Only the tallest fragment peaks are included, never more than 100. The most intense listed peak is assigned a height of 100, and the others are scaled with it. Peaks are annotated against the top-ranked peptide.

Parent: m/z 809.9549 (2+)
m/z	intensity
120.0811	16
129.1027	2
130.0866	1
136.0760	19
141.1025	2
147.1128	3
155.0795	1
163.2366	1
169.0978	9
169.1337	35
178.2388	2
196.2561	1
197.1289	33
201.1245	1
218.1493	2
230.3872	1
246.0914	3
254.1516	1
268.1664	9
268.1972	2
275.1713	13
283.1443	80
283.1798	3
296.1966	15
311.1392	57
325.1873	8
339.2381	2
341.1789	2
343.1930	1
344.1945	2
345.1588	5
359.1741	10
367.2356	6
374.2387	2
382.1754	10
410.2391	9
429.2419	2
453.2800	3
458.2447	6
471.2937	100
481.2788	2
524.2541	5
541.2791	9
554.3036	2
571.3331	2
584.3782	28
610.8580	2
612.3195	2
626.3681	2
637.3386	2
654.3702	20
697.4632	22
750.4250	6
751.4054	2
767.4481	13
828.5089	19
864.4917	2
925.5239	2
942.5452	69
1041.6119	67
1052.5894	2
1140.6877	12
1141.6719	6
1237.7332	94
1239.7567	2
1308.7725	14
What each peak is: y1 at 147.1128; y2 at 218.1493; y3 at 275.1713; y4 at 374.2387; y5 at 471.2937; y6 at 584.3782; y7 at 697.4632; y8 at 828.5089; y9 at 942.5452; y10 at 1041.6119; y11 at 1140.6877; y12 at 1237.7332; y13 at 1308.7725; b2 at 311.1392; b3 at 382.1754; y1-H2O at 129.1027; y1-NH3 at 130.0866; y2-NH3 at 201.1245; y9-NH3 at 925.5239; y12-NH3^2 at 610.8580; a2 at 283.1443; AP-CO internal at 141.1025; AP internal at 169.0978; PV-CO internal at 169.1337; PV internal at 197.1289; NM internal at 246.0914; PVG internal at 254.1516; APV internal at 268.1664; PVV internal at 296.1966; PVGA internal at 325.1873; VNM internal at 345.1588; NML internal at 359.1741; APVV internal at 367.2356; PVVN internal at 410.2391; VNML internal at 458.2447; PVVNM internal at 541.2791; immonium F at 120.0811; immonium Y at 136.0760
Candidate: FYAPVVNMLLPVGAK, near certain
Backbone bonds with an ion: 13 of 14 | Precursor neutral mass: 1617.895 Da | Residues the ladder does not order: F1-Y2

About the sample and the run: Species listed for the study: Spodoptera frugiperda and Trichoplusia ni. Recorded for this sample: strain: High Five; material: cells; extract: tryptic peptides, high pH reversed-phase prefractionated; method: MaxQuant Andromeda peak list, HCD FTMS. Proteolysis was carried out with trypsin. Fragments with a clear isotope pattern were recalculated as singly charged ions.